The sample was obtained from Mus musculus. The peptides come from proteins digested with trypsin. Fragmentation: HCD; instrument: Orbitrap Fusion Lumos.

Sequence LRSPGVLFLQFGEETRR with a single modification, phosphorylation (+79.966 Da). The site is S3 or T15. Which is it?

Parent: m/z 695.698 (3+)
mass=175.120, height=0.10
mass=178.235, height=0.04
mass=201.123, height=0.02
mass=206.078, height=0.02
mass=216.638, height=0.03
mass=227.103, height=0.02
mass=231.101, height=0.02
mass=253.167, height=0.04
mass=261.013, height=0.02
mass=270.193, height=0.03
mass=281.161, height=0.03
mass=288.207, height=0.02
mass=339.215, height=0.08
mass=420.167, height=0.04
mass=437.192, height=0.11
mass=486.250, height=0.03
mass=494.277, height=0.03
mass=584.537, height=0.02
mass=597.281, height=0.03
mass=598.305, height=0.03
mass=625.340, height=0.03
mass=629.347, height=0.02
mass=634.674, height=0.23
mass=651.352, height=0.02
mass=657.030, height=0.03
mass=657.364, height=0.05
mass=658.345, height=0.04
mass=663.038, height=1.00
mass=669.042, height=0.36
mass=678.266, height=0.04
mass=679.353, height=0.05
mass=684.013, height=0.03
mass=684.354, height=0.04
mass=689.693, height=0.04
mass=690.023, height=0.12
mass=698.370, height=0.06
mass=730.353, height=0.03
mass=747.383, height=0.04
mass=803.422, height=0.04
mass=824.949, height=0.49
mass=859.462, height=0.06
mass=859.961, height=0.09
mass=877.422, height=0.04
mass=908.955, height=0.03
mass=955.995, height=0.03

The modification must be on S3, not on T15, to fit b3 at 437.192, b12++ at 698.370 and y14++ at 824.949. The position is S3, as in LRS[Phospho]PGVLFLQFGEETRR.

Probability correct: 0.99
Fragment annotation: {"y1": 175.12, "y3++": 216.64, "b2-NH3": 253.17, "b2": 270.19, "y4++": 281.16, "b3-H3PO4": 339.22, "b3-NH3": 420.17, "b3": 437.19, "precursor-H3PO4+++": 663.04, "precursor-H2O+++": 689.69, "precursor-NH3+++": 690.02, "b12++": 698.37, "y6-NH3": 730.35, "y6": 747.38, "b7": 803.42, "y14++": 824.95, "y15-H3PO4++": 859.46, "y15-H3PO4++ isotope": 859.96, "y7-NH3": 877.42, "b16++": 956.00}